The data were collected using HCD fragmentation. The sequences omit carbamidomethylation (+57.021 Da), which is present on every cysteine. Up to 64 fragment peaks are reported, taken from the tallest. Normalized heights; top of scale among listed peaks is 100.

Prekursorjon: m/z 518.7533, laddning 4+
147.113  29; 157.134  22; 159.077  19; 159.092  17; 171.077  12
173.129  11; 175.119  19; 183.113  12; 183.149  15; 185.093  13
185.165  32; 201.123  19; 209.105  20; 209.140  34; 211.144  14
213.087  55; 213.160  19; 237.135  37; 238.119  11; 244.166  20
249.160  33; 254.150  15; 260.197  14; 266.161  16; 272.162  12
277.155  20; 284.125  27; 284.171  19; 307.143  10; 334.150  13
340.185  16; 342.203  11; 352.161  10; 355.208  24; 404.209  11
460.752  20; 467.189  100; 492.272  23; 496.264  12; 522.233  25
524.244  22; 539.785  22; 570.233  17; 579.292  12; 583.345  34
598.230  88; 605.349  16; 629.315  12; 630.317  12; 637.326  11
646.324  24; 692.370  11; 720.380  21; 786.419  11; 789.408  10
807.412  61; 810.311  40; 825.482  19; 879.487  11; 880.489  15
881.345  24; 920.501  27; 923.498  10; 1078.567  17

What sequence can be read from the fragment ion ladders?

Precursor m/z = 518.7533, charge = 4+, neutral mass = 2070.984 Da.

y-ion series, C-terminus onward, starting at 19.018 (water plus a proton):
y1 147.113: +128.095 = K
y2 284.171: +137.058 = H
y3 355.208: +71.037 = A
y4 492.272: +137.064 = H
y5 605.349: +113.077 = L/I
y6 720.380: +115.031 = D
y7 807.412: +87.032 = S
y8 920.501: +113.089 = L/I
y10 1078.567: +158.066 = a gap (could be A + S, or G + T, in either order)
Subtract the last y ion from the whole peptide (MH+): 993.42 = a gap, not read here

The b series is read from the N-terminus and starts from a proton (1.007):
b2 237.135: +236.128 = a gap (could be H + V, in either order)
b3 352.161: +115.026 = D
b4 467.189: +115.028 = D
b5 598.230: +131.041 = M
b7 810.311: +212.081 = a gap (could be D + P, in either order)
b8 881.345: +71.034 = A

From b 881.345, y 1078.567 and the neutral mass: 113.09 = L/I

Result: <gap 236.128>DDM<gap 212.081>AL<gap 158.066>LSDLHAHK, incomplete where a mass is shown. I and L are not distinguished.

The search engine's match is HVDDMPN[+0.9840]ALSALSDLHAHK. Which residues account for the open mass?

236.128 Da is HV, whose residues add up to 236.127.
212.081 Da is PN[+0.9840], whose residues add up to 212.080.
158.066 Da is SA, whose residues add up to 158.069.
Peptide mass: 2070.979 Da (calculated).

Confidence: 0.99
Peak identities: 147.113: y1; 284.171: y2; 355.208: y3; 492.272: y4; 605.349: y5; 720.380: y6; 807.412: y7; 404.209: y7++; 920.501: y8; 460.752: y8++; 496.264: y9++; 1078.567: y10; 539.785: y10++; 237.135: b2; 352.161: b3; 467.189: b4; 598.230: b5; 810.311: b7; 881.345: b8; 266.161: y2-H2O; 789.408: y7-H2O; 334.150: b3-H2O; 209.140: a2; 570.233: a5; 159.077: int. SA; 173.129: int. LS-CO; 183.113: int. LS-H2O; 185.093: int. PN[+0.9840]-CO; 201.123: int. LS; 209.105: int. HA; 213.087: int. PN[+0.9840]; 254.150: int. ALS-H2O; 272.162: int. ALS; 284.125: int. PN[+0.9840]A